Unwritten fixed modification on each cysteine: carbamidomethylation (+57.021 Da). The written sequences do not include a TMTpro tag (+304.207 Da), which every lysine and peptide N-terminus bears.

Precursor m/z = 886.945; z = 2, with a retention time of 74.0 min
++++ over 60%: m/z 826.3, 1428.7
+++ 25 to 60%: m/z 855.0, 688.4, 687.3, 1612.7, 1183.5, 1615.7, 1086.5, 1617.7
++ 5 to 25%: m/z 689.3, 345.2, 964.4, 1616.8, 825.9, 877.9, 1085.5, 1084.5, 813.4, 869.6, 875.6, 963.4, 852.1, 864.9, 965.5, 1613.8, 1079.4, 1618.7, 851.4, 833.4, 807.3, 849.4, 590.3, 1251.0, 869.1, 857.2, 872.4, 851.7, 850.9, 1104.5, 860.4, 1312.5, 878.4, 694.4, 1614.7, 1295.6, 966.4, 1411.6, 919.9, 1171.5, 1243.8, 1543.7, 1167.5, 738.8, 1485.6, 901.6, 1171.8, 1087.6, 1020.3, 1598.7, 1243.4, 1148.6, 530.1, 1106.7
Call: GVESCELSFDGLR
Match confidence: near certain
Other possibilities: none found
Modified residues: only the fixed ones; Formula: C69[13C]7H122N18[15N]2O26S; Explained intensity: 22%; Cleavages seen: 8 of 12; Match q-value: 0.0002; Species: Streptomyces formicae; Precursor neutral mass: 1771.875 Da
Peak identities:
- b10+, 1428.7
- y10+, 1183.5
- y3+, 345.2
- p-H2O++, 877.9
- b7+, 1079.4
- y7+, 807.3
- b3+, 590.3
- y11+, 1312.5
- y6+, 694.4
- y12+, 1411.6
- b11+, 1485.6
- b12+, 1598.7
- b8-H2O+, 1148.6

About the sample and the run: Sample origin: Streptomyces formicae. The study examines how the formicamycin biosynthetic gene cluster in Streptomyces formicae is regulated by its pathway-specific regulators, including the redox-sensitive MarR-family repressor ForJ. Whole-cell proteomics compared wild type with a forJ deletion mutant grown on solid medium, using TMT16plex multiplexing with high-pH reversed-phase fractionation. Recorded for this sample: material: whole-cell biomass; medium: SFM agar; time: 5 days growth. The protease used was trypsin. Peptides were fragmented with CID and the spectra were recorded on Orbitrap Eclipse. MS2 resolution: low (0.5 m/z tolerance).